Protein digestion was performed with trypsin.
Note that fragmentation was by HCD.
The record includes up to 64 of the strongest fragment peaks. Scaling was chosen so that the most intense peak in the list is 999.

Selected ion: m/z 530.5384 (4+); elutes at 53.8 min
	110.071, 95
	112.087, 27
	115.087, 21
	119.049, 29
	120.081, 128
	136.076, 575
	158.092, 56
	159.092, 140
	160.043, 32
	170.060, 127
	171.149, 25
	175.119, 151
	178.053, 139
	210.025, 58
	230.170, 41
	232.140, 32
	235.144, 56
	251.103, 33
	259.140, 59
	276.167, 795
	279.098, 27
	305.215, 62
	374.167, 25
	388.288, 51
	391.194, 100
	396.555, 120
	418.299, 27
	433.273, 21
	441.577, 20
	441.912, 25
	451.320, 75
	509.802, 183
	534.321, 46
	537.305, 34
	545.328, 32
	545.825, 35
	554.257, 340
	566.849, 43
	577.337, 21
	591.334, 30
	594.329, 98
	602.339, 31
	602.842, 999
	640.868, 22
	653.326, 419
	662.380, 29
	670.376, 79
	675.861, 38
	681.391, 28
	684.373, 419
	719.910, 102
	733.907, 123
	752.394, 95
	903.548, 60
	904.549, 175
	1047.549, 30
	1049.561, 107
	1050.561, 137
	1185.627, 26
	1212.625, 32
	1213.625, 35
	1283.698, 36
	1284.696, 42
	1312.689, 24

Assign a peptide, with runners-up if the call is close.
WTRVNK[TMTpro]DYVVYDTR
Posterior probability: 0.99

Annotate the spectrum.
112.087 (imm(R-NH3)); 136.076 (imm(Y)); 158.092 (y1-NH3+); 159.092 (imm(W)); 175.119 (y1+); 251.103 (internal-DY-CO); 259.140 (y2-NH3+); 276.167 (y2+); 279.098 (internal-DY); 305.215 (tag ion); 374.167 (y3-NH3+); 391.194 (y3+); 545.328 (b6++); 545.825 (b6++ isotope); 554.257 (y4+); 594.329 (b7-NH3++); 602.842 (b7++); 653.326 (y5+); 662.380 (internal-NK[TMTpro]D); 675.861 (b8-NH3++); 684.373 (b8++); 733.907 (b9++); 752.394 (y6+)

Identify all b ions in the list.
b6, b7, b8 and b9.